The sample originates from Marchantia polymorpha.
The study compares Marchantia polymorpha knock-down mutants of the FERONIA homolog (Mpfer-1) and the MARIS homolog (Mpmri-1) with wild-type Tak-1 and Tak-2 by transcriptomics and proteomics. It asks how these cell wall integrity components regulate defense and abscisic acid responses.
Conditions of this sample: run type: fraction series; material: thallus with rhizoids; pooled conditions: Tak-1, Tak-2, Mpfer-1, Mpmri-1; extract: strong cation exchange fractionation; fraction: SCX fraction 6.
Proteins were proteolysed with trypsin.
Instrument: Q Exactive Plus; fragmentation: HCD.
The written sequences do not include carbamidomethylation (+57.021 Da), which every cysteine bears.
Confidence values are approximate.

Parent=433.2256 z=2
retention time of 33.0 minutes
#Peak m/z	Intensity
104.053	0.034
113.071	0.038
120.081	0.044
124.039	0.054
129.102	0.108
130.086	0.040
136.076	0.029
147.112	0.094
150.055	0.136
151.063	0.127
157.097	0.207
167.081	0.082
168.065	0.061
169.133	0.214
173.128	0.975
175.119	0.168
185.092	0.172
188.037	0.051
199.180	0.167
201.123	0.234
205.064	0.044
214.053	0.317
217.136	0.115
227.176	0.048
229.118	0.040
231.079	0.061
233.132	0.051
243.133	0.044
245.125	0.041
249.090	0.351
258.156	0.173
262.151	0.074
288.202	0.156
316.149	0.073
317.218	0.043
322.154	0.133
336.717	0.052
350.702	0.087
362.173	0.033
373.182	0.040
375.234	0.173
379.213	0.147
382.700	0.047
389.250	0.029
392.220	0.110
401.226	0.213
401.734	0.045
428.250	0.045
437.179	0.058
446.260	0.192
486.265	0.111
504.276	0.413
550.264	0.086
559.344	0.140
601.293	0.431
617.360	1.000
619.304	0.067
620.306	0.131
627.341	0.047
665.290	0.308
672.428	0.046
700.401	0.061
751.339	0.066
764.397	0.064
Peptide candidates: {"TM[Oxidation]IELSR": "90%", "TM[Oxidation]LELSR": "10%"}
PTMs: oxidation on M2
Elemental formula: C35H64N10O13S
Intensity explained: 34%
Bonds covered: 6 of 6
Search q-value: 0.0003
Observed mass: 864.437 Da
Annotation, assuming the first: 104.053 (imm M); 175.119 (y1); 185.092 (b2-CH4SO); 231.079 (b2-H2O); 245.125 (y2-NH3); 249.090 (b2); 262.151 (y2); 350.702 (y6-CH4SO++); 362.173 (b3); 375.234 (y3); 382.700 (y6++); 401.226 (p-CH4SO++); 486.265 (y4-H2O); 504.276 (y4); 617.360 (y5); 700.401 (y6-CH4SO); 764.397 (y6)
Likely also present: SLDIDM[Oxidation]R (2+), giving 201.123 (b2); 316.149 (b3); 322.154 (y2); 437.179 (y3); 550.264 (y4); 665.290 (y5)